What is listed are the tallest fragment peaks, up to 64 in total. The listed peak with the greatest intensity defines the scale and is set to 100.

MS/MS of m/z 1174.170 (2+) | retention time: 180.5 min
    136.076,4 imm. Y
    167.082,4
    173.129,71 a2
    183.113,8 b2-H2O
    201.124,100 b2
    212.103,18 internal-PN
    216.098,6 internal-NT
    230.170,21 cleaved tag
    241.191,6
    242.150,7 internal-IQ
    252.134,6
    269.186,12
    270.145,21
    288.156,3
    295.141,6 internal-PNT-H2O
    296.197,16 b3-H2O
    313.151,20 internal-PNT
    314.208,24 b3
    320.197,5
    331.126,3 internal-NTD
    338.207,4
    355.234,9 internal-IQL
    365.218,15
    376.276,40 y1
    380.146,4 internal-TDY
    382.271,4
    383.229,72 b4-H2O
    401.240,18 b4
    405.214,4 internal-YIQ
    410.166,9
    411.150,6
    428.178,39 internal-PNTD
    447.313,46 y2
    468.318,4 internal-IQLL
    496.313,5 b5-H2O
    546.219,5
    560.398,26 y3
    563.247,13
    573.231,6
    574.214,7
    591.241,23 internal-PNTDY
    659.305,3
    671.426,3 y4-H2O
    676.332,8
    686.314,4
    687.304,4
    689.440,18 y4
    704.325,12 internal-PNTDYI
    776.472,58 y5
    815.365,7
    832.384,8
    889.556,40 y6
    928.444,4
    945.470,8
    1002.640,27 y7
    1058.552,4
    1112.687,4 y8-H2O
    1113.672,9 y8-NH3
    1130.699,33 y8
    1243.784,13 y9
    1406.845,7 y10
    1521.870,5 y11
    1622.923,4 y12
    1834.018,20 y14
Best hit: SLLSIPNTDYIQLLSEIAK(+229.16) (very strong)
Modified residues: a TMT 6/10/11-plex tag on K19
Formula: C104[13C]4H180N23[15N]O33
Calculated mass: 2346.3249 Da
Bonds covered: 16 of 18
Protein: Interferon-inducible double-stranded RNA-dependent protein kinase activator A (PRKRA, O75569)
Protein positions: 232-250
Organism: Homo sapiens
Precursor neutral mass: 2346.325 Da
Order not shown by the fragments: S1-L2, P6-N7

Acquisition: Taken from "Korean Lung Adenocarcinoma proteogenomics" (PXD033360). The origin of the sample is Homo sapiens. Sample details: material: lung tissue; clinical group: never-smoker lung adenocarcinoma without EGFR or ALK alteration; extract: tryptic peptides, high-pH reversed-phase fraction, global proteome; fraction: 7. Digestion protease: trypsin. Instrument and fragmentation method: Q Exactive, HCD.